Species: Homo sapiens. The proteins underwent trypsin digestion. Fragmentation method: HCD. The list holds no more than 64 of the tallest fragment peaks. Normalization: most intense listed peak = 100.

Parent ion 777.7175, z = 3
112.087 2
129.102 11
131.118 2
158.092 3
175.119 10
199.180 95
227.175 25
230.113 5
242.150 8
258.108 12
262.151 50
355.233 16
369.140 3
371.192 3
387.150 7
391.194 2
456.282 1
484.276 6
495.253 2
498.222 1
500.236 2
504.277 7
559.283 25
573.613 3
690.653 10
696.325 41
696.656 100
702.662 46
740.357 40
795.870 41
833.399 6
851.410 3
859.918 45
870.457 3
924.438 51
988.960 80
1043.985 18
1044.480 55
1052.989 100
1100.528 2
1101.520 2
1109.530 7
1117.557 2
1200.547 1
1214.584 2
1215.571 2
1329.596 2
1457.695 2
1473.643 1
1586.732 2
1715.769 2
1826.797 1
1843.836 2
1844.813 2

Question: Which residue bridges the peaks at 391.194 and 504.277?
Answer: Here the gap is 113.083, a match for leucine or isoleucine (L/I) with its residue mass of 113.084.

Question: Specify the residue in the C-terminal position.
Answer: Arginine, symbol R.

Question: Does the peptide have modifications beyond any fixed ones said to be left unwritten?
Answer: No modifications to list.

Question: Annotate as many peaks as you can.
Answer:
112.09 → imm R-NH3
158.09 → y1-NH3
175.12 → y1
199.18 → a2
227.18 → b2
230.11 → int(QE-CO)
242.15 → int(IQ)
258.11 → int(QE)
262.15 → y2
355.23 → b3
369.14 → int(QEE-H2O)
371.19 → int(IQE)
387.15 → int(QEE)
391.19 → y3
456.28 → a4
484.28 → b4
495.25 → y8++
500.24 → int(IQEE)
504.28 → y4
559.28 → y9++
795.87 → y13++
833.40 → y7
851.41 → y14-NH3++
859.92 → y14++
870.46 → b7
924.44 → y15++
988.96 → y16++
1043.99 → y17-H2O++
1044.48 → y17-NH3++
1052.99 → y17++
1100.53 → y9-NH3
1109.53 → y18++
1117.56 → y9
1214.58 → b10

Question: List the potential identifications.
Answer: LIQEEKENTEQRAEEIESR (99%)